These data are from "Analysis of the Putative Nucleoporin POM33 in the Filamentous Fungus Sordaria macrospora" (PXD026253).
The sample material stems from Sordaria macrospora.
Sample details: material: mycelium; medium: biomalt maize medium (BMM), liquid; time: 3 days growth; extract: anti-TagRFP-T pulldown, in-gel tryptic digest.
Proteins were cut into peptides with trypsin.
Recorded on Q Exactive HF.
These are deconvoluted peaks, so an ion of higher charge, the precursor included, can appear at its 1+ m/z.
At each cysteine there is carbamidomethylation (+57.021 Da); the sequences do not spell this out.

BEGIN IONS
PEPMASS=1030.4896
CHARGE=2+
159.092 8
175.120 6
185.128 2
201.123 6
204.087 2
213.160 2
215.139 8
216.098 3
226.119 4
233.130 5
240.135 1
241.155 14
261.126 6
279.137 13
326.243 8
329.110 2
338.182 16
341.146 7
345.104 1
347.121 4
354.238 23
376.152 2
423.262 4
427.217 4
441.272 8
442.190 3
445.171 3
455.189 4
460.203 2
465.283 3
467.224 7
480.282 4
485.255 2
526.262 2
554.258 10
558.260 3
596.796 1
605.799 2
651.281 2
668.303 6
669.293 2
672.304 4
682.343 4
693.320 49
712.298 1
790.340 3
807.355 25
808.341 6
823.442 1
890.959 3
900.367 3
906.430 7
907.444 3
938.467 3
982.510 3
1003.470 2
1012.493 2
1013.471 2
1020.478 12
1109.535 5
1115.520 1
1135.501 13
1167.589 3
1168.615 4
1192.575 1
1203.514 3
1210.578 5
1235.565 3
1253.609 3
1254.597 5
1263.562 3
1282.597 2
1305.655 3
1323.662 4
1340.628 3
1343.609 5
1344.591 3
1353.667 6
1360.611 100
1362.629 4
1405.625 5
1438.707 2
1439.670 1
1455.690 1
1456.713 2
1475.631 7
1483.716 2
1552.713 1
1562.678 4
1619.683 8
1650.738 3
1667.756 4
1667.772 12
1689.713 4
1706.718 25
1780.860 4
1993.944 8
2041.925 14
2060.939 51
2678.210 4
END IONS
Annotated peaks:
mz,ion
175.12,y1
201.12,internal IS
213.16,a2
226.12,internal PQ
241.16,b2
326.24,a3
338.18,y2
341.15,internal DPQ
347.12,internal SGSD
354.24,b3
423.26,b4-H2O
441.27,b4
455.19,internal PQDN
467.22,y3
480.28,b5-H2O
554.26,internal PQDNV
668.30,internal PQDNVN
672.30,y11-NH3++
682.34,b7-H2O
693.32,y5
790.34,y6-NH3
807.36,y6
906.43,y7
907.44,b9-H2O
1020.48,y8
1135.50,y9
1253.61,b12
1263.56,y10
1360.61,y11
1475.63,y12
1562.68,y13
1619.68,y14
1689.71,y15-NH3
1706.72,y15
Assignment: (+27.99)-VLISGSDPQDNVNPEEYR 0.85
Chemical formula: C87H134N24O34; Precursor mass error: +7.4 ppm; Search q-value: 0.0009; Source protein: WSC domain-containing protein (SMACR_04850, A0A8S8ZXU5); Residues: 746-763; Organism: Sordaria macrospora; Precursor neutral mass: 2058.965 Da